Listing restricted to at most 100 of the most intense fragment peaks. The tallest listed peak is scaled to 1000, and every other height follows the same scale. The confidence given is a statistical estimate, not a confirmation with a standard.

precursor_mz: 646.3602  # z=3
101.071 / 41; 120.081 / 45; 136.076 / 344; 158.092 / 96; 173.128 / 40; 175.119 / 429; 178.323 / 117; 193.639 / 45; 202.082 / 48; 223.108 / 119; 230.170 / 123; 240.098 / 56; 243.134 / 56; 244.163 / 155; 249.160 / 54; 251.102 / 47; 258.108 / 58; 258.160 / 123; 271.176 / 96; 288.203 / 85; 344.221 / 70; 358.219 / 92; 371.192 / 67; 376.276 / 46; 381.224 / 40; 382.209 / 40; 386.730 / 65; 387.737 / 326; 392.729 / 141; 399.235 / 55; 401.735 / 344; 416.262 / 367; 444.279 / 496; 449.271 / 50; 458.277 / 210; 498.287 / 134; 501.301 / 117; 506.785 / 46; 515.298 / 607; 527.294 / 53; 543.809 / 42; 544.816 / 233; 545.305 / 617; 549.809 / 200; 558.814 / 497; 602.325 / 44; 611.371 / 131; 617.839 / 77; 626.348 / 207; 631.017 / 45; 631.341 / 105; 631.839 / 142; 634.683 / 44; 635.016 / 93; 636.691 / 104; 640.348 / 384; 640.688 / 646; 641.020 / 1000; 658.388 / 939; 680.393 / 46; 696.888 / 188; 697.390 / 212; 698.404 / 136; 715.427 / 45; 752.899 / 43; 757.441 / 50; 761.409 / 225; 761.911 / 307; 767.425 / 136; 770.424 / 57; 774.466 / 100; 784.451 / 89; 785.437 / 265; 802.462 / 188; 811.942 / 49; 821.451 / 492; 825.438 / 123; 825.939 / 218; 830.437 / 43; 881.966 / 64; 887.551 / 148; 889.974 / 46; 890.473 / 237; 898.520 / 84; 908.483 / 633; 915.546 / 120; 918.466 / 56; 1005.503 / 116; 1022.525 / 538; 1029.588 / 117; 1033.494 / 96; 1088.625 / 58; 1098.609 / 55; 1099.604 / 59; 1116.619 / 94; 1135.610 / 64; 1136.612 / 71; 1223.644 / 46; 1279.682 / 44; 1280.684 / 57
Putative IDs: {"[TMT6plex]-RELSSLNSYLEQLR": "secure"}
Modifications: a TMT 6/10/11-plex tag on the N-terminus
Chemical formula: C81[13C]4H142N23[15N]O27
Error: +0.4 ppm
Matched intensity: 81%
Cleavages seen: 12 of 13
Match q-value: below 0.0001
Protein match: Tripartite motif-containing protein 72 (Trim72, Q1XH17)
Protein positions: 207-220
Precursor neutral mass: 1936.059 Da
Interpreted peaks: y1 +R at 175.119, y2 +L at 288.203, y3 +Q at 416.262, y4 +E at 545.305, y5 +L at 658.388, y6 +Y at 821.451, y7 +S at 908.483, y8 +N at 1022.525, y9 +L at 1135.610, b1²⁺ +[TMT6plex]-R at 193.639, b2²⁺ +E at 258.160, b4 +LS at 715.427, b4²⁺ at 358.219, b5 +S at 802.462, b5²⁺ at 401.735, b6 +L at 915.546, b6²⁺ at 458.277, b7 +N at 1029.588, b7²⁺ at 515.298, b8 +S at 1116.619, b8²⁺ at 558.814, b9 +Y at 1279.682, b9²⁺ at 640.348, b10²⁺ +L at 696.888, b11²⁺ +E at 761.409, b12²⁺ +Q at 825.438, y1-NH3 at 158.092, y2-NH3 at 271.176, y3-NH3 at 399.235, y4-H2O at 527.294, y7-H2O at 890.473, y8-NH3 at 1005.503, b2-NH3 at 498.287, b3-NH3 at 611.371, b4-NH3 at 698.404, b5-H2O at 784.451, b5-NH3 at 785.437, b5-H2O²⁺ at 392.729, b6-NH3 at 898.520, b6-H2O²⁺ at 449.271, b7-NH3²⁺ at 506.785, b8-H2O at 1098.609, b8-NH3 at 1099.604, b8-H2O²⁺ at 549.809, b9-H2O²⁺ at 631.341, b11-NH3²⁺ at 752.899, a5 at 774.466, a6 at 887.551, a8 at 1088.625, precursor-NH3³⁺ at 640.688, internal NS at 202.082, internal SY-CO at 223.108, internal EQ-H2O at 240.098, internal EL at 243.134, internal SY at 251.102, internal EQ at 258.108, internal LEQ at 371.192, immonium Q at 101.071, immonium Y at 136.076, whole tag at 230.170, b9-H2O²⁺+i at 631.839, precursor-NH3³⁺+i at 641.020, b10²⁺+i at 697.390, b11²⁺+i at 761.911, b12²⁺+i at 825.939, y9+i at 1136.612, b9+i at 1280.684

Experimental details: The biological material was derived from Mus musculus. Conditions of this sample: strain: C57BL/6J; material: quadriceps muscle; extract: TiO2 phosphopeptide enrichment (acetyl-lysine flow-through); sex: male; mixed groups: young, aged, aged + Corylin, pooled reference. Proteins were digested with trypsin. Which instrument? Orbitrap Fusion Lumos.